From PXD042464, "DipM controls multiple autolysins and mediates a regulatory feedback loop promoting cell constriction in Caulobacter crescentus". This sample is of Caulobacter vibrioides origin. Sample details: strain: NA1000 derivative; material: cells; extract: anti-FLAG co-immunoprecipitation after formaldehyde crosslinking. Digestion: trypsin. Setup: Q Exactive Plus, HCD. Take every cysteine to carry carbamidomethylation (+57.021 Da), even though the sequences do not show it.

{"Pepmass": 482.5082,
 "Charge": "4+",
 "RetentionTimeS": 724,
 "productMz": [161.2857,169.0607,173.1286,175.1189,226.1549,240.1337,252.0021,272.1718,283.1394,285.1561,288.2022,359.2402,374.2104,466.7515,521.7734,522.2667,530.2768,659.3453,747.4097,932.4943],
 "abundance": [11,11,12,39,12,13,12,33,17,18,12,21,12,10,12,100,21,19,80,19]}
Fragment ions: 175.12 is y1; 226.15 is PK internal; 240.13 is b3-NH3; 283.14 is PGQ internal; 374.21 is y6²⁺; 466.75 is y8²⁺; 521.77 is y9-H2O²⁺; 522.27 is y4; 659.35 is y12²⁺; 747.41 is y6; 932.49 is y8
Best candidate: AKGAPGQGSIQGQPKPYSR 90%
Intensity explained: 69%
Bonds covered: 5 of 18
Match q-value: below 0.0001
Source protein: peptidylprolyl isomerase (CCNA_01030, A0A0H3C5B3)
Measured neutral mass: 1926.004 Da